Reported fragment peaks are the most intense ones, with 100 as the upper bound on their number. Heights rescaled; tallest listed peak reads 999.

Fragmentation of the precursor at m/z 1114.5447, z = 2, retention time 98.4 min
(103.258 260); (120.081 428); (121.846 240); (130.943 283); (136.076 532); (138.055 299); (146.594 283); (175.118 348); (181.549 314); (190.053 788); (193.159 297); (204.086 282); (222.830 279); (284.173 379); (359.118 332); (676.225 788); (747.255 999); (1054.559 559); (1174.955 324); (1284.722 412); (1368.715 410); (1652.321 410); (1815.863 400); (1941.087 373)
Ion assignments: {"y2": 284.173, "y9": 1054.559, "y12": 1368.715, "b1": 190.053, "b5": 676.225, "b6": 747.255, "internal DDQ": 359.118}
Top candidate: (+42.01)-M(+15.99)DDQQALNSIMQDLAVLHK - good, 90%
Modifications: acetylation on the N-terminus and oxidation on M1
Molecular formula: C93H154N26O33S2
Calculated mass: 2227.0613 Da
Explained intensity: 42%
Cleavages seen: 6 of 18
Species: Homo sapiens
Order not fixed by the main ion series: D2-Q5, N8-I10, M11-L17, H18-K19

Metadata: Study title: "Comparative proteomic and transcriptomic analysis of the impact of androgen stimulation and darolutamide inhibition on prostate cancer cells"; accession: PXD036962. In terms of species, the sample is from Homo sapiens. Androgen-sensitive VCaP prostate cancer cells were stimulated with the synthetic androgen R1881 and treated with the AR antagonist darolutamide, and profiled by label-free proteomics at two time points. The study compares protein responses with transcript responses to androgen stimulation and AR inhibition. Digestion enzyme: trypsin. Instrument: Q Exactive Plus (fragmentation by HCD).